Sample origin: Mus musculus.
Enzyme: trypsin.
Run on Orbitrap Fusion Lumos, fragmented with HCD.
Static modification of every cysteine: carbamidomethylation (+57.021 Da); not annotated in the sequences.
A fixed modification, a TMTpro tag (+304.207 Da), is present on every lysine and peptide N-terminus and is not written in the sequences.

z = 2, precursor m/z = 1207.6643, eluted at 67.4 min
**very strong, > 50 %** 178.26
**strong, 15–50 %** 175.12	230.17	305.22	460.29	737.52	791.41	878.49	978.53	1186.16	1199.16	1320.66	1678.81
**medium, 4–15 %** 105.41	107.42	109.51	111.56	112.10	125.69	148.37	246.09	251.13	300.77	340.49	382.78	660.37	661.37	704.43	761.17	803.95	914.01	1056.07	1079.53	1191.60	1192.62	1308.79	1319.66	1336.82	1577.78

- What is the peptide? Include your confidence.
  KTQEQLASEMAELTAR
Certainty: 0.99
Lower-ranked matches: none in contention

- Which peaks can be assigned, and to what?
  b1 = 737.52, p-NH3^2 = 1199.16, y1 = 175.12, y7 = 791.41, y12 isotope = 1320.66, whole tag = 305.22, y4 = 460.29, y12 = 1319.66, y11 = 1191.60, b6 = 1336.82, b9-NH3^2 = 803.95, y6 = 660.37

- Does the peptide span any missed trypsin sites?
  Yes, 1; the enzyme did not cut after K1.

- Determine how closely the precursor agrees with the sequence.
  Using the theoretical m/z of 1207.6639, one obtains an error of +0.3 ppm.

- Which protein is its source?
  Moesin (Msn, P26041), residues 412 to 427.

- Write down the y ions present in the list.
  y1, y4, y6, y7, y11 and y12.